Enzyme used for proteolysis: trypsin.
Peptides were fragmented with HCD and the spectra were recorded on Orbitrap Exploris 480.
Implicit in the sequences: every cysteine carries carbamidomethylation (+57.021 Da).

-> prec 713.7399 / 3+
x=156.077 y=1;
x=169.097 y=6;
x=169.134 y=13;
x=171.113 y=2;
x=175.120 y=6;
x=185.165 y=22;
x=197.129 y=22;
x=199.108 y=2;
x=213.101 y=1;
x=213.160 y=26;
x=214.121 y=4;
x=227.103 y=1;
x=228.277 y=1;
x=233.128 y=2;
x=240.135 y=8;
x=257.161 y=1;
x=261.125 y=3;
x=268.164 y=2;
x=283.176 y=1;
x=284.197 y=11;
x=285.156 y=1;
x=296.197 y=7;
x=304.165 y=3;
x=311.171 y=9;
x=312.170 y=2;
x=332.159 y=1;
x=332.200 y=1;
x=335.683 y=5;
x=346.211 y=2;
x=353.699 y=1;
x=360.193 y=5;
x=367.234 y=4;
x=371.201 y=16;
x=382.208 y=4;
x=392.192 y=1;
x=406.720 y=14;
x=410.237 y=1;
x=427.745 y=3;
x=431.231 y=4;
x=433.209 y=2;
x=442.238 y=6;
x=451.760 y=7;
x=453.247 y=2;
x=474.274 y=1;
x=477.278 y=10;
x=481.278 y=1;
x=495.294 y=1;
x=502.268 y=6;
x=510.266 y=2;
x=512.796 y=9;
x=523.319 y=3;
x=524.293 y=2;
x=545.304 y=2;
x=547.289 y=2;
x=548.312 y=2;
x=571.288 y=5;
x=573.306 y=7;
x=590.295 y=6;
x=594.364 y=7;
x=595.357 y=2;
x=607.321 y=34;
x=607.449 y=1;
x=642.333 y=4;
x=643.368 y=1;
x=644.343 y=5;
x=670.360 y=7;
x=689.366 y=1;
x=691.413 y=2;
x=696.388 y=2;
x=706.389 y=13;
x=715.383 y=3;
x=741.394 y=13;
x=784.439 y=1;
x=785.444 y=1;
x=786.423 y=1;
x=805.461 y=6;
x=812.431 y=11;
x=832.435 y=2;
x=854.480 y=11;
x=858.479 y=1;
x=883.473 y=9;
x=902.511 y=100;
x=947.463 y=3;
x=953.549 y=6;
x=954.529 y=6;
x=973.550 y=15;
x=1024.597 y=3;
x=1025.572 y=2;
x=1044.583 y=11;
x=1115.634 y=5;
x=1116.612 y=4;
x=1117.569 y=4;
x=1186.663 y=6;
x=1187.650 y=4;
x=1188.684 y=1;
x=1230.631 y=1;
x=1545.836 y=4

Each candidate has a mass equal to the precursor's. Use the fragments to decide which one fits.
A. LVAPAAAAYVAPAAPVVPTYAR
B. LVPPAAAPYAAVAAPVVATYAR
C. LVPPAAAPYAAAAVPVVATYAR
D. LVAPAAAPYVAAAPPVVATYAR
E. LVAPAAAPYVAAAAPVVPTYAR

It is E, LVAPAAAPYVAAAAPVVPTYAR. The b and y ions that match come to 16 for A, 5 for B, 4 for C, 16 for D and 21 for E.

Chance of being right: 0.99
Explained peaks: {"169.097": "internal AP", "169.134": "internal PV-CO", "171.113": "internal VA", "175.120": "y1", "185.165": "a2", "197.129": "internal PV", "199.108": "internal PT", "213.160": "b2", "214.121": "internal AAA", "233.128": "internal PY-CO", "240.135": "internal APA", "261.125": "internal PY", "268.164": "internal VAP", "284.197": "b3", "285.156": "internal AAAA", "296.197": "internal PVV", "304.165": "y5++", "311.171": "internal APAA", "332.159": "internal APY", "353.699": "y6++", "360.193": "internal PYV", "367.234": "internal APVV", "392.192": "y3-NH3", "431.231": "internal APYV", "433.209": "internal PTYA", "451.760": "y8++", "502.268": "internal PYVAA", "510.266": "y4", "571.288": "internal PAAAPY", "573.306": "internal PYVAAA", "590.295": "y5-NH3", "594.364": "b7", "607.321": "y5", "643.368": "y13++", "689.366": "y6-NH3", "691.413": "b8", "706.389": "y6", "805.461": "y7", "854.480": "b9", "902.511": "y8", "953.549": "b10", "973.550": "y9", "1044.583": "y10", "1115.634": "y11", "1186.663": "y12", "1545.836": "y15"}